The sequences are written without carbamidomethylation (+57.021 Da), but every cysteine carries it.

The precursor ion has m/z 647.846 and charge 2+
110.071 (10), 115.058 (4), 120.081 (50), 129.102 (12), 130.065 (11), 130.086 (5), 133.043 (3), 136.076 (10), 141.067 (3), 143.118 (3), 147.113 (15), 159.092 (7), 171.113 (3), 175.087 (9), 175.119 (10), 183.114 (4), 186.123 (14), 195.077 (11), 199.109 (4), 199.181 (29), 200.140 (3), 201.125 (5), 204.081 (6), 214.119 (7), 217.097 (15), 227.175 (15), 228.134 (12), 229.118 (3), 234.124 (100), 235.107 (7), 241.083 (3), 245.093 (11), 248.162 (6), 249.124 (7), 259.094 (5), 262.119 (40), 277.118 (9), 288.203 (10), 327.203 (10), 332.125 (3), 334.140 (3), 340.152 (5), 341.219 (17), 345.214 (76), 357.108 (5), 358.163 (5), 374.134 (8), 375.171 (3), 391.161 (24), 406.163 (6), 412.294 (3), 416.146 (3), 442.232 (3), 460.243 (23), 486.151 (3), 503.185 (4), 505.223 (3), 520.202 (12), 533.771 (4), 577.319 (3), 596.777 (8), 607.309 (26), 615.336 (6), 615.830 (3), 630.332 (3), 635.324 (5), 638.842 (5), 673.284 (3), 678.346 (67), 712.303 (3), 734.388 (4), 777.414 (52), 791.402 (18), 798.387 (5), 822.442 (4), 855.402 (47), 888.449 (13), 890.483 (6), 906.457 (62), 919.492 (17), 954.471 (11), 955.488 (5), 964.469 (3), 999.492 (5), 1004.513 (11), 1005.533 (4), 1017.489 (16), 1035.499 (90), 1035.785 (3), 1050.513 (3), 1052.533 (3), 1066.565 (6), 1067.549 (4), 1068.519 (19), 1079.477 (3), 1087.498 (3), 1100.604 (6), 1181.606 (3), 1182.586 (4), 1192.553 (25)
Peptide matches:
* LLNVGYM(ox)EALR, probability 90%
Modified residues: oxidation on M7
Theoretical neutral mass: 1293.6751 Da
Neutral mass: 1293.677 Da
Assigned peaks: 136.076: immonium Y, 175.119: y1, 199.181: a2, 227.175: b2, 288.203: y2, 341.219: b3, 635.324: y5, 638.842: p-H2O++, 734.388: y6-CH4SO, 791.402: y7-CH4SO, 798.387: y6, 855.402: y7, 954.471: y8, 1004.513: y9-CH4SO, 1050.513: y9-H2O, 1068.519: y9, 1181.606: y10
Probable co-eluting peptide: NFEEVAFDPTK (2+), giving 147.113: y1, 248.162: y2, 262.119: b2, 345.214: y3, 391.161: b3, 460.243: y4, 520.202: b4, 607.309: y5, 678.346: y6, 777.414: y7, 906.457: y8, 1035.499: y9

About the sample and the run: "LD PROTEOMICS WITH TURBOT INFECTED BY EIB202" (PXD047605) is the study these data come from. Species sampled: Scophthalmus maximus. Sample details: material: liver lipid droplets; time: 48 hours post-injection; treatment: PBS injection (control). Proteolysis was carried out with trypsin. Mass spectrometer: Q Exactive HF. Fragmentation method: HCD.